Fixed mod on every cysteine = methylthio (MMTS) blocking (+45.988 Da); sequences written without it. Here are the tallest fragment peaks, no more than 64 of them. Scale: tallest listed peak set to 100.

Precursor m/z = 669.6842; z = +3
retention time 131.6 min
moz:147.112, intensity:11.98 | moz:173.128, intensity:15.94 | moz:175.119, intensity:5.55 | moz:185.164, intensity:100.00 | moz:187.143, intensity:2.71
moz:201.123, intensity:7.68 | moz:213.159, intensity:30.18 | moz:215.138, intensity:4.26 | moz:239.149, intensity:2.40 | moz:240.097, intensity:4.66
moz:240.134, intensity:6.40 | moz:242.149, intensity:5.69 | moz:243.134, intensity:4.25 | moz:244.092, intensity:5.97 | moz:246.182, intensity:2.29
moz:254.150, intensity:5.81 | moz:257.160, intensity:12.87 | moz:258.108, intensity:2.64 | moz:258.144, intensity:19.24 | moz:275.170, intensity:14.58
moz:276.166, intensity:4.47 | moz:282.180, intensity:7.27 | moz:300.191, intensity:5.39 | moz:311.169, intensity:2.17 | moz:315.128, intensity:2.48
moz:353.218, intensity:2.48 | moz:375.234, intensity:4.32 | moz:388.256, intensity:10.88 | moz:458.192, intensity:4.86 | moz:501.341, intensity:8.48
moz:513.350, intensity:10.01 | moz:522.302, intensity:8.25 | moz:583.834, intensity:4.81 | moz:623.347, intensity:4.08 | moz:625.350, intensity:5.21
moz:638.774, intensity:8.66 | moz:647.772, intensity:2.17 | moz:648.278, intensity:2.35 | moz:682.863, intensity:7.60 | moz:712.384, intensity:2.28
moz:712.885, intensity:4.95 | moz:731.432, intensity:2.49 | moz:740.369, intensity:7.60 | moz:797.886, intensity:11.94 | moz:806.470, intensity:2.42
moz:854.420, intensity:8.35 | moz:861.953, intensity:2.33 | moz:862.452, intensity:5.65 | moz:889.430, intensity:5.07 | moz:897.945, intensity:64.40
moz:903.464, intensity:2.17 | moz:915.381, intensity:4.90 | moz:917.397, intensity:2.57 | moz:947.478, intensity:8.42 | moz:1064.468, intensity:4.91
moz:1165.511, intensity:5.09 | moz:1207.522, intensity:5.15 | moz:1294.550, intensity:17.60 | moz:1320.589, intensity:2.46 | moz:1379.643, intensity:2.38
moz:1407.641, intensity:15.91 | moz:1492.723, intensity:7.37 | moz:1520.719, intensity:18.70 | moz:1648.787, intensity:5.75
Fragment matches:
y1 +K: 147.112
y2 +Q: 275.170
y3 +L: 388.256
y4 +L: 501.341
y6 +TE: 731.432
y10++: 625.350
y11++ +D: 682.863
y12++ +D: 740.369
y13++ +D: 797.886
y14++ +L: 854.420
y15++ +S: 897.945
y16++ +V: 947.478
b2 +LV: 213.159
b3 +S: 300.191
y2-H2O: 257.160
y2-NH3: 258.144
y15-NH3++: 889.430
b3-H2O: 282.180
a2: 185.164
int. SL-CO: 173.128
int. SL: 201.123
int. EL-CO: 215.138
int. LQ: 242.149
int. EL: 243.134
First choice: LVSLDDDRTNFTELLQK [99%]
Modified residues: none
Elemental formula: C87H143N23O31
Monoisotopic mass: 2006.0320 Da
Backbone bonds with an ion: 12 of 16
Source protein: Proteasome activator BLM10 (BLM10, P43583)
Protein positions: 290-306
Species: Saccharomyces cerevisiae
Precursor neutral mass: 2006.031 Da
Order taken from the database: R8-F11, T12-E13

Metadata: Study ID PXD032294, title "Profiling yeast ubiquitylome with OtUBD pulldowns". In terms of species, the sample is from Saccharomyces cerevisiae. The sample: material: whole cell lysate, affinity pulldown eluate; medium: YPD; time: mid-exponential phase. Peptides were produced with trypsin as the protease. The instrument was Q Exactive.